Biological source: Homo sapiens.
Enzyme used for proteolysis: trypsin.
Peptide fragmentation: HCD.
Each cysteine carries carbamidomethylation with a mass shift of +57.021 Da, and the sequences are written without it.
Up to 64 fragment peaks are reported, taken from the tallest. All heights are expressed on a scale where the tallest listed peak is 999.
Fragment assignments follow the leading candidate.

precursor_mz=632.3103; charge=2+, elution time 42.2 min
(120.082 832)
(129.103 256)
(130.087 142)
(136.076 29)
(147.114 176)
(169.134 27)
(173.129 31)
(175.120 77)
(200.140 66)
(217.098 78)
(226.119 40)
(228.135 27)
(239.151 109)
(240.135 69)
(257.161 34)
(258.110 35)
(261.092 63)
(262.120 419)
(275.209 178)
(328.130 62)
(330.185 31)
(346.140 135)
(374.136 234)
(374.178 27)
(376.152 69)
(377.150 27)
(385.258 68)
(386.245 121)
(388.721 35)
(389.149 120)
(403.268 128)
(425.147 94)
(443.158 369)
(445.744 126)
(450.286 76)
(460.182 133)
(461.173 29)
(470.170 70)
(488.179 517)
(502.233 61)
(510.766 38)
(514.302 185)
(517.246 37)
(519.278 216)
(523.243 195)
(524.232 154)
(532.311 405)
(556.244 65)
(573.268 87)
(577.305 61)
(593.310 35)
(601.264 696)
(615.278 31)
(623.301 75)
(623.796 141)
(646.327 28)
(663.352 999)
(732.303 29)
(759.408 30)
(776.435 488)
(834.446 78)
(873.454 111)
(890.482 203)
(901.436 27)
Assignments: 147.114 -> y1, 275.209 -> y2, 403.268 -> y3, 532.311 -> y4, 663.352 -> y5, 776.435 -> y6, 388.721 -> y6++, 890.482 -> y7, 445.744 -> y7++, 519.278 -> y8++, 374.136 -> b3, 488.179 -> b4, 601.264 -> b5, 732.303 -> b6, 129.103 -> y1-H2O, 130.087 -> y1-NH3, 385.258 -> y3-H2O, 386.245 -> y3-NH3, 514.302 -> y4-H2O, 646.327 -> y5-NH3, 759.408 -> y6-NH3, 873.454 -> y7-NH3, 510.766 -> y8-NH3++, 470.170 -> b4-H2O, 346.140 -> a3, 460.182 -> a4, 573.268 -> a5, 623.301 -> p-H2O++, 623.796 -> p-NH3++, 200.140 -> NL-CO internal, 228.135 -> NL internal, 257.161 -> QK internal, 258.110 -> EQ internal, 261.092 -> ME internal, 262.120 -> FN internal, 374.178 -> LME internal, 377.150 -> DFN internal, 389.149 -> MEQ internal, 502.233 -> LMEQ internal, 517.246 -> MEQK internal, 120.082 -> F immonium
Candidate: [-17.0265]-QDFNLMEQKK
Estimated probability: 99%
Elemental formula: C55H86N14O18S
Precursor error: +7.5 ppm
Intensity explained: 81%
Species: Homo sapiens
Measured neutral mass: 1262.606 Da
Residues whose order the peaks leave open: Q1-D2